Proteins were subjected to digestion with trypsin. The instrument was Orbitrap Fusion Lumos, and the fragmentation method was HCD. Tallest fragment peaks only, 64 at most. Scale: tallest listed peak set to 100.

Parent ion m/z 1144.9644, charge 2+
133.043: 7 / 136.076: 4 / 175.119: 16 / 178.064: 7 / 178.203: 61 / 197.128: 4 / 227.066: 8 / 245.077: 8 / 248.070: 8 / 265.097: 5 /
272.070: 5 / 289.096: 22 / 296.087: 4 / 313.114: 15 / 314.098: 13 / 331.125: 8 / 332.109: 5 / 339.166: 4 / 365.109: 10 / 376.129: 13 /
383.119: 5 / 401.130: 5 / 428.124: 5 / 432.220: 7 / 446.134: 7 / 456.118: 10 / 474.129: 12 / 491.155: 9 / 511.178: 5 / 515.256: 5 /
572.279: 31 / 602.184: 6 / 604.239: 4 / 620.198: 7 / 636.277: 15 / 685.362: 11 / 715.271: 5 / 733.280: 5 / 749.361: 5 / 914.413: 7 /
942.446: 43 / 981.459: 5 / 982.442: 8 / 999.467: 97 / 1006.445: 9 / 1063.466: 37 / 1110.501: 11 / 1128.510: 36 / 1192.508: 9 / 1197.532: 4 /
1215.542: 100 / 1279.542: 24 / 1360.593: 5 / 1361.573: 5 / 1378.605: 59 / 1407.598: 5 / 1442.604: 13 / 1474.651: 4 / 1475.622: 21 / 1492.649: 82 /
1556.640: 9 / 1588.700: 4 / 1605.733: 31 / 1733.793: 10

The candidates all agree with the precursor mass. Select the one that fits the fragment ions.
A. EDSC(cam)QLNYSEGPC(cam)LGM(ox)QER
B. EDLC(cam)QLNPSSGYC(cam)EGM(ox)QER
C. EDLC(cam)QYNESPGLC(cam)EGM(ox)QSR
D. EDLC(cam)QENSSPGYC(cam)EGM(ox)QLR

A, peptide EDSC(cam)QLNYSEGPC(cam)LGM(ox)QER.

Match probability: 0.99
Ion assignments:
  133.043 imm C(cam)
  136.076 imm Y
  175.119 y1
  227.066 b2-H2O
  245.077 b2
  314.098 b3-H2O
  332.109 b3
  376.129 int(SC(cam)Q)
  432.220 y3
  474.129 b4-H2O
  491.155 int(DSC(cam)Q)
  515.256 y4-CH4SO
  572.279 y5-CH4SO
  602.184 b5-H2O
  620.198 b5
  636.277 y5
  685.362 y6-CH4SO
  715.271 b6-H2O
  733.280 b6
  749.361 y6
  942.446 y8-CH4SO
  999.467 y9-CH4SO
  1006.445 y8
  1063.466 y9
  1128.510 y10-CH4SO
  1192.508 y10
  1215.542 y11-CH4SO
  1279.542 y11
  1378.605 y12-CH4SO
  1442.604 y12
  1492.649 y13-CH4SO
  1556.640 y13
  1605.733 y14-CH4SO
  1733.793 y15-CH4SO